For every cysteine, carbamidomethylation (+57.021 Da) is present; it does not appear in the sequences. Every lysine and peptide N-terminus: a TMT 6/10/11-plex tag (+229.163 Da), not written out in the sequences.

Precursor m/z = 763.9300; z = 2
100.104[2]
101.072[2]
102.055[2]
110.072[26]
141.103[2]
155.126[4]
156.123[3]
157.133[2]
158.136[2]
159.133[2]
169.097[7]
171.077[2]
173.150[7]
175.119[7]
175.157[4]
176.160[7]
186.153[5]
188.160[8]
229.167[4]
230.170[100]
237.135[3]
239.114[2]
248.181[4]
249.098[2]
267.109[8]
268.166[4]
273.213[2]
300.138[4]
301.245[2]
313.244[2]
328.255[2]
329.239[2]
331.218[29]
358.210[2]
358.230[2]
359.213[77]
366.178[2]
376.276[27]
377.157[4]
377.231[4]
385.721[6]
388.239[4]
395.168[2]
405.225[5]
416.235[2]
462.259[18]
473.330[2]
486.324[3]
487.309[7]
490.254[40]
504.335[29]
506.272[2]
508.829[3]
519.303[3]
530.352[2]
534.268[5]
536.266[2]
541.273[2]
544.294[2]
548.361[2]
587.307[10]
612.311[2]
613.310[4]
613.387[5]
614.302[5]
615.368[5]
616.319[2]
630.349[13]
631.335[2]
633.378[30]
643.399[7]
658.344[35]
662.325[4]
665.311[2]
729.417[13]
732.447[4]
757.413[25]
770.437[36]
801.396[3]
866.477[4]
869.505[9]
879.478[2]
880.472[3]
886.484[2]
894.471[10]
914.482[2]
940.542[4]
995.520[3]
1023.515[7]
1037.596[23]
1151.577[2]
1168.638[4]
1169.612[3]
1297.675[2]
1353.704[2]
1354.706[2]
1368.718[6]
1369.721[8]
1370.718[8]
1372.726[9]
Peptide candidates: {"EMPAVHEQK": "99%"}
Monoisotopic mass: 1525.8328 Da | Error: +8.2 ppm | Cleavages seen: 8 of 8 | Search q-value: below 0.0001 | Species: Mus musculus | Stretches of unproven order: none
Annotation: 230.170 whole tag, 359.213 b1, 490.254 b2, 770.437 y4, 658.344 b4, 633.378 y3, 331.218 a1, 504.335 y2, 376.276 y1, 110.072 immonium H, 757.413 b5, 1037.596 y7, 462.259 a2, 729.417 a5, 630.349 a4, 587.307 b3, 894.471 b6, 869.505 y5, 267.109 int HE, 169.097 int PA, 487.309 y2-NH3, 1023.515 b7, 385.721 y4++, 534.268 int PAVHE, 615.368 y3-H2O, 405.225 int PAVH, 1168.638 y8, 268.166 int PAV, 377.157 int HEQ-H2O, 940.542 y6, 300.138 int MPA, 866.477 a6, 662.325 int PAVHEQ, 519.303 y7++, 237.135 int VH, 995.520 a7, 486.324 y2-H2O, 249.098 int HE-H2O, 1151.577 b8, 366.178 int VHE, 101.072 immonium Q, 141.103 int PA-CO, 395.168 int HEQ, 239.114 int HE-CO, 102.055 immonium E

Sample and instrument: The sample was sourced from Mus musculus. Conditions of this sample: material: skeletal muscle. Protease for the digest: trypsin. MS instrument: Q Exactive HF.